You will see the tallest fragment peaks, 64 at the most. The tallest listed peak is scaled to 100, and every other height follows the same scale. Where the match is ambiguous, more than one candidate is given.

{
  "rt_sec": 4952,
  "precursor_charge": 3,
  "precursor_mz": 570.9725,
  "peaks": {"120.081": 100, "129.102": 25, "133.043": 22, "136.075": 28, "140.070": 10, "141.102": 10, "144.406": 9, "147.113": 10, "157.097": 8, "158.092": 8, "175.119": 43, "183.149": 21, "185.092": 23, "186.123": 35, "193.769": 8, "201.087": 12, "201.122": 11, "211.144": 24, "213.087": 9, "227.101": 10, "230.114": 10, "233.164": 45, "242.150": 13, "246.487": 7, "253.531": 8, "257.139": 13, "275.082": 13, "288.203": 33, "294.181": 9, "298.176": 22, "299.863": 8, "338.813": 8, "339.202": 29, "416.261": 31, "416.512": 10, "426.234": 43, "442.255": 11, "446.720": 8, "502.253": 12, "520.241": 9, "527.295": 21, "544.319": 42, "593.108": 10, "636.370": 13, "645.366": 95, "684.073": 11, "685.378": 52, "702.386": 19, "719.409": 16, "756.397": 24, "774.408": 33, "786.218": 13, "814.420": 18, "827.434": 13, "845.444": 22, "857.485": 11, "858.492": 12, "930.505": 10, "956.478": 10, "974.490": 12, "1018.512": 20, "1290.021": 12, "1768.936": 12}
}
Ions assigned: {"175.119": "y1", "288.203": "y2", "416.261": "y3", "544.319": "y4", "645.366": "y5", "774.408": "y6", "845.444": "y7", "974.490": "y8", "185.092": "b2", "298.176": "b3", "426.234": "b4", "636.370": "b6", "158.092": "y1-NH3", "527.295": "y4-NH3", "756.397": "y6-H2O", "827.434": "y7-H2O", "956.478": "y8-H2O", "719.409": "b7-H2O", "157.097": "a2", "183.149": "internal-PL-CO", "201.087": "internal-EA", "211.144": "internal-PL", "230.114": "internal-TQ", "242.150": "internal-LQ", "339.202": "internal-PLQ"}
Suggested sequence: SPLQPLTEAETQQLR
Posterior probability: 99%
Mods: none | Calculated mass: 1709.8948 Da | Precursor error: +0.5 ppm | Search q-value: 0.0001 | Protein: 4-hydroxy-2-oxoglutarate aldolase, mitochondrial (HOGA1, A0A671WT36) | Residues: 305-319 | Protein's organism: Sparus aurata | Measured neutral mass: 1709.896 Da | Order taken from the database: S1-P2, P5-L6

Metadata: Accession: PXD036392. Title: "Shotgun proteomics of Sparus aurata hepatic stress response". The material is from Sparus aurata. Sample details: material: liver; trial: net handling; time: 45 days. Proteins were cut into peptides with trypsin. Which instrument? Q Exactive.